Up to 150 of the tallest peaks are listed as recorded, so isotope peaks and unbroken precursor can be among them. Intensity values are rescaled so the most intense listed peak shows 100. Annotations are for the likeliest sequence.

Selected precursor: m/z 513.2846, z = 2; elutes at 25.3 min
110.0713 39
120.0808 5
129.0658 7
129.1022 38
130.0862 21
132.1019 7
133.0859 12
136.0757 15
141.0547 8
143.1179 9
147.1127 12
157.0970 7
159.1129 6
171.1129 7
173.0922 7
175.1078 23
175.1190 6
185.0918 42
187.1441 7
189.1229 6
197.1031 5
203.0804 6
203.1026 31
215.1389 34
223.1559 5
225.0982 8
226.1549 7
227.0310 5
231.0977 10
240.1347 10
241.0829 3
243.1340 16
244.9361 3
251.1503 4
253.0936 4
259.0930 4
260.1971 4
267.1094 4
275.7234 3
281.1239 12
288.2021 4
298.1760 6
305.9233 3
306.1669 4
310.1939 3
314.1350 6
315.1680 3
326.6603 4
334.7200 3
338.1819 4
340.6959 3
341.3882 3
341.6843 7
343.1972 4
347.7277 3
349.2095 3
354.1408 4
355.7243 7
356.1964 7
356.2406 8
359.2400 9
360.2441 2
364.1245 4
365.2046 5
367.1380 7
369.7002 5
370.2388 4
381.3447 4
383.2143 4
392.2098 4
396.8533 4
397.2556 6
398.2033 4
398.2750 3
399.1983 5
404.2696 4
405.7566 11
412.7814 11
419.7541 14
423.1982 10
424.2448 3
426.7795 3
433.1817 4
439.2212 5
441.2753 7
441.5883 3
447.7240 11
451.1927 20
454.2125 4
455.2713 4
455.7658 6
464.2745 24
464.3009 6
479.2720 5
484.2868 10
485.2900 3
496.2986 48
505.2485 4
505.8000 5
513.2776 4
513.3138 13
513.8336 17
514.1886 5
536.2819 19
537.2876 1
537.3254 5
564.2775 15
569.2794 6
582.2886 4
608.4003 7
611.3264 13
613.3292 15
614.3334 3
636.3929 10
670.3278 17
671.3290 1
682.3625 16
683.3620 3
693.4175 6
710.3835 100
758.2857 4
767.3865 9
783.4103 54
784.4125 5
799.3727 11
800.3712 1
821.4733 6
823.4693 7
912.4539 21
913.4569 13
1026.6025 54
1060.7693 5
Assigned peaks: [(110.0713, "H immonium"), (129.1022, "y1-H2O"), (130.0862, "y1-NH3"), (147.1127, "y1"), (175.1078, "a2"), (185.0918, "b2-H2O"), (203.1026, "b2"), (260.1971, "y2"), (298.1760, "b3-H2O"), (314.1350, "int PES"), (338.1819, "int SHL"), (354.1408, "int ESH"), (397.2556, "y3"), (451.1927, "int PESH"), (484.2868, "y4"), (485.2900, "y4 iso1"), (564.2775, "int PESHL"), (613.3292, "y5"), (614.3334, "y5 iso1"), (710.3835, "y6"), (823.4693, "y7")]
Likeliest peptide: TTLPESHLK
Confidence: 0.99
Modified residues: none
Elemental formula: C45H76N12O15
Precursor error: -0.6 ppm
Explained intensity: 31%
Protein: Pyrin and HIN domain-containing protein 1 (PYHIN1, Q6K0P9)
Position in protein: 429-437
Measured neutral mass: 1024.555 Da
Probably co-isolated: IETADHARL (2+, m/z 513.27): y1 132.1019, b2 243.1340, y2 288.2021, y3 359.2400, y4 496.2986, y5 611.3264, y6 682.3625, y7 783.4103, y8 912.4539

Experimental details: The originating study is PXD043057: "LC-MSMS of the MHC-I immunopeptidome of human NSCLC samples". The biological material was derived from Homo sapiens. Sample conditions: material: lung tumor tissue; clinical group: non-small cell lung carcinoma; extract: MHC class I immunoprecipitation (W6/32), eluted peptides. The peptides under study were measured in the absence of a protease digestion step. These spectra were measured on orbitrap.